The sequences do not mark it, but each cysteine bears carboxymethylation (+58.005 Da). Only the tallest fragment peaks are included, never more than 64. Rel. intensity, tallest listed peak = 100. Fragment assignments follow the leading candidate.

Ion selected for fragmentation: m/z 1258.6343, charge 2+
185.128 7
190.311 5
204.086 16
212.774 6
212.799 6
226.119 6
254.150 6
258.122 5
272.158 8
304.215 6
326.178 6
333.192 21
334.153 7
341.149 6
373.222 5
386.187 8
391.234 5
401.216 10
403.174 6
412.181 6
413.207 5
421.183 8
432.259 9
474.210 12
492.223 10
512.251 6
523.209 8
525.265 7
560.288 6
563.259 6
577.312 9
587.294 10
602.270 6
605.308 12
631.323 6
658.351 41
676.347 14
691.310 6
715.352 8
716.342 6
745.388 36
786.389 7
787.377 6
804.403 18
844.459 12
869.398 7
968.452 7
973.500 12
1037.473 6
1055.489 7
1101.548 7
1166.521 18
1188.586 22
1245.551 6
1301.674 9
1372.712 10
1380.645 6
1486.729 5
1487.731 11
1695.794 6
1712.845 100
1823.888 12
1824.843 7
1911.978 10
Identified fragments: [(333.192, "y2"), (432.259, "y3"), (658.351, "y5"), (745.388, "y6"), (844.459, "y7"), (973.500, "y8"), (1101.548, "y9"), (1188.586, "y10"), (1301.674, "y11"), (1372.712, "y12"), (1487.731, "y13"), (1712.845, "y15"), (185.128, "b2"), (272.158, "b3"), (605.308, "b5"), (676.347, "b6"), (804.403, "b7"), (1823.888, "y16-NH3"), (254.150, "b3-H2O"), (401.216, "b4-H2O"), (587.294, "b5-H2O"), (786.389, "b7-H2O"), (787.377, "b7-NH3"), (577.312, "a5"), (226.119, "internal QP"), (258.122, "internal WA"), (334.153, "internal FW"), (412.181, "internal PQDA"), (492.223, "internal ASFW"), (512.251, "internal PEVW"), (525.265, "internal PQDAL")]
Plausible peptides:
1) LASFWAQPQDALSQEVSPEVWK, probable
Modifications: none | Chemical formula: C116H170N28O35 | Monoisotopic mass: 2515.2383 Da | Precursor mass error: +6.2 ppm | Matched intensity: 66% | Protein match: Acylglycerol kinase, mitochondrial (AGK, U3CSI9) | Order taken from the database: L1-A2, F4-W5, P8-Q9, P18-E19, W21-K22

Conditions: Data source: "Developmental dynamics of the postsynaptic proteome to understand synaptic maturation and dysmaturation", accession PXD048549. The study's record names Callithrix jacchus and Mus musculus. The study tracks how the protein composition of the postsynaptic density changes during brain development in mice (2 to 12 weeks) and common marmosets (0 to 24 months) using label-free proteomics of purified postsynaptic density fractions. This dataset holds a single marmoset brain run, so it supports no within-dataset comparison. Recorded for this sample: health: normal; time: adult; extract: postsynaptic density fraction. The proteins were cleaved with trypsin. Precursors were fragmented using HCD; instrument: Q Exactive HF-X.